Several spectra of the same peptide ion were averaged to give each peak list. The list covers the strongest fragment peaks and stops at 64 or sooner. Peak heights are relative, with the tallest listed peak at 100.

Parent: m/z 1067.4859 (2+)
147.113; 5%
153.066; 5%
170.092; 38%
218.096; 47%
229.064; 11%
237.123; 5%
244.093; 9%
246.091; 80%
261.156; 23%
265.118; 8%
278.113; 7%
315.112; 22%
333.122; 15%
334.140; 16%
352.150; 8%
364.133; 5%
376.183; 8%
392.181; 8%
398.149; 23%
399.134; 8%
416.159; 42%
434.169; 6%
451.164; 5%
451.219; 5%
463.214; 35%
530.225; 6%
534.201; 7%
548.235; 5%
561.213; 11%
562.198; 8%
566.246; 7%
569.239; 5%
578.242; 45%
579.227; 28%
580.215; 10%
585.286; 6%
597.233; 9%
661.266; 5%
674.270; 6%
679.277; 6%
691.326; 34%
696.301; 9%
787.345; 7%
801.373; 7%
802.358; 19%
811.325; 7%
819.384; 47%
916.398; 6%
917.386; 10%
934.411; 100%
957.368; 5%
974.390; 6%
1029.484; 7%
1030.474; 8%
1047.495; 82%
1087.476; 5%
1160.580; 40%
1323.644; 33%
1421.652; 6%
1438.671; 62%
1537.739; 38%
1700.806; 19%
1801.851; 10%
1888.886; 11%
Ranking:
1) NMSTYVDYIIN[+0.9840]QIDSDNK, probability 0.99
Chemical formula: C91H140N22O35S | Cleavages seen: 16 of 17 | Protein's organism: Escherichia coli | Order taken from the database: N1-M2
Assigned peaks: 147.11 y1 +K, 261.16 y2 +N, 376.18 y3 +D, 463.21 y4 +S, 578.24 y5 +D, 691.33 y6 +I, 819.38 y7 +Q, 934.41 y8 +N[+0.9840], 1047.50 y9 +I, 1160.58 y10 +I, 1323.64 y11 +Y, 1438.67 y12 +D, 1537.74 y13 +V, 1700.81 y14 +Y, 1801.85 y15 +T, 1888.89 y16 +S, 246.09 b2 +NM, 333.12 b3 +S, 434.17 b4 +T, 597.23 b5 +Y, 696.30 b6 +V, 811.33 b7 +D, 974.39 b8 +Y, 1087.48 b9 +I, 561.21 y5-NH3, 801.37 y7-H2O, 802.36 y7-NH3, 916.40 y8-H2O, 917.39 y8-NH3, 1029.48 y9-H2O, 1030.47 y9-NH3, 1421.65 y12-NH3, 229.06 b2-NH3, 315.11 b3-H2O, 416.16 b4-H2O, 579.23 b5-H2O, 679.28 b6-NH3, 957.37 b8-NH3, 218.10 a2, 569.24 a5, 237.12 internal TY-CO, 244.09 internal N[+0.9840]Q, 265.12 internal TY, 334.14 internal STY-H2O, 352.15 internal STY, 392.18 internal DYI, 451.22 internal STYV

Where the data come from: The sample analysed here came from Escherichia coli. Fragmentation by HCD.